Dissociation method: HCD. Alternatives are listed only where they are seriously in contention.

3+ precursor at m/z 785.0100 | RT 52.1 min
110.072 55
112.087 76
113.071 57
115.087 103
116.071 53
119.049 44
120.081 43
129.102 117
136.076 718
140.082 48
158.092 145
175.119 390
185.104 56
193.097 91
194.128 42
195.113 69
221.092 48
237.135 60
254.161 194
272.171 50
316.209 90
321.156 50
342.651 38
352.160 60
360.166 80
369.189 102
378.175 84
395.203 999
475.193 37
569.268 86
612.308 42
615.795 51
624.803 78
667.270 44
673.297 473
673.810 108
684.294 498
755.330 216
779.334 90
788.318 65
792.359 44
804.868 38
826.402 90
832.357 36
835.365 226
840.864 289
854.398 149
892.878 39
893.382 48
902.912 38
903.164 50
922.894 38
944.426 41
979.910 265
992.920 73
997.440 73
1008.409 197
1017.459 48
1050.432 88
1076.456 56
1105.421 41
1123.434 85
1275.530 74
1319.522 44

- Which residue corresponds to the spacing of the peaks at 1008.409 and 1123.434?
  That is a gap of 115.025, so it matches aspartate (D) (residue mass 115.027).

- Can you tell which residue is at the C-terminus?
  R (arginine).

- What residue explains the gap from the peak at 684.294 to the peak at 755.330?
  Taking the difference yields 71.036, in agreement with alanine (A), residue mass 71.037.

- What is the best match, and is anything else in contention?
    PRDAEDAVYGRDGYDYDGYR - secure, 99%

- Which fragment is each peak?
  {"imm. R-NH3": 112.087, "imm. Y": 136.076, "y1-NH3": 158.092, "y1": 175.119, "YG-CO internal": 193.097, "YG internal": 221.092, "b2-NH3": 237.135, "b2": 254.161, "y2-NH3": 321.156, "b6 2+": 342.651, "b3-NH3": 352.160, "b3": 369.189, "y3": 395.203, "b5": 569.268, "b11 2+": 615.795, "b6-NH3": 667.270, "y5": 673.297, "b6": 684.294, "b7": 755.330, "p-NH3 3+": 779.334, "y6": 788.318, "a8": 826.402, "b15-NH3 2+": 832.357, "y14 2+": 835.365, "b15 2+": 840.864, "b8": 854.398, "y15 2+": 892.878, "y15 2+ M+1": 893.382, "b17 2+": 979.910, "y17 2+": 992.920, "y8": 1008.409, "b9": 1017.459, "y18 2+": 1050.432, "y9-H2O": 1105.421, "y9": 1123.434, "y11-NH3": 1319.522}

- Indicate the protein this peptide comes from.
  Serine/arginine-rich splicing factor 1 (SRSF1, Q07955), residues 64 to 83.

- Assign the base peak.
  The ion observed at m/z 395.203 is y3. It represents the last 3 residues (GYR), charge 1+.

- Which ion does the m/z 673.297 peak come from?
  It is y5 at m/z 673.297: the last 5 residues (YDGYR), charge 1+.

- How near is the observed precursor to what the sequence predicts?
  From the calculated m/z, 785.0087, an error of +1.6 ppm follows.